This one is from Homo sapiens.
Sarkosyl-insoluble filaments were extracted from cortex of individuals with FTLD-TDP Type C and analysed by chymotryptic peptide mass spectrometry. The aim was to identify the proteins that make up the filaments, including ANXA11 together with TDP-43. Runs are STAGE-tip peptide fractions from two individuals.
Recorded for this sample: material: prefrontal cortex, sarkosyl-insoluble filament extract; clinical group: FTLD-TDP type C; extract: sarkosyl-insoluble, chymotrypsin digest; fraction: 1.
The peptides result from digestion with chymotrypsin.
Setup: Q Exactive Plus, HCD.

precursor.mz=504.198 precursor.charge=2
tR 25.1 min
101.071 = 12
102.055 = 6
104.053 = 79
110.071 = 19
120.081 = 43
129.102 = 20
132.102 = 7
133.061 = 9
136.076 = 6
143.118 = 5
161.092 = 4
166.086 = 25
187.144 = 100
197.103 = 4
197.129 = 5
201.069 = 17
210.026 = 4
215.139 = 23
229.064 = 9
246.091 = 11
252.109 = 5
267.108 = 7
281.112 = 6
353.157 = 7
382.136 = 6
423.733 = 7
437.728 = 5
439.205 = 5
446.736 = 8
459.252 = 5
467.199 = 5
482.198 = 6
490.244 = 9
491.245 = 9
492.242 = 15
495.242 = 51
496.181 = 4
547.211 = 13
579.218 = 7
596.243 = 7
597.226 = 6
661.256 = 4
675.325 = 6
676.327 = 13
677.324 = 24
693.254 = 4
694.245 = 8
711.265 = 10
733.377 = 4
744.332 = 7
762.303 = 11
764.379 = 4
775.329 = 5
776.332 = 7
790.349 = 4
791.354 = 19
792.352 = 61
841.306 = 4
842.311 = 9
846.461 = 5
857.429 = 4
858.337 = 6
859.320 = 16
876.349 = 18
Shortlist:
1. MNTNHEDF | 99%
Formula: C41H58N12O16S | Calculated monoisotopic mass: 1006.3814 Da | Share of listed intensity explained: 35% | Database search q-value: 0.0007 | Protein match: Dynamin-1 (DNM1, Q05193) | Neutral mass: 1006.381 Da | Residues whose order the peaks leave open: H5-E6
Annotation: imm(E) at 102.055; imm(M) at 104.053; imm(H) at 110.071; imm(F) at 120.081; y1 at 166.086; b2-NH3 at 229.064; b2 at 246.091; y2 at 281.112; internal-TNH at 353.157; internal-HED at 382.136; internal-NTNH at 467.199; internal-TNHE at 482.198; internal-NHED at 496.181; y4 at 547.211; y5 at 661.256; y6 at 762.303; b7 at 842.311; y7-H2O at 858.337; y7-NH3 at 859.320; y7 at 876.349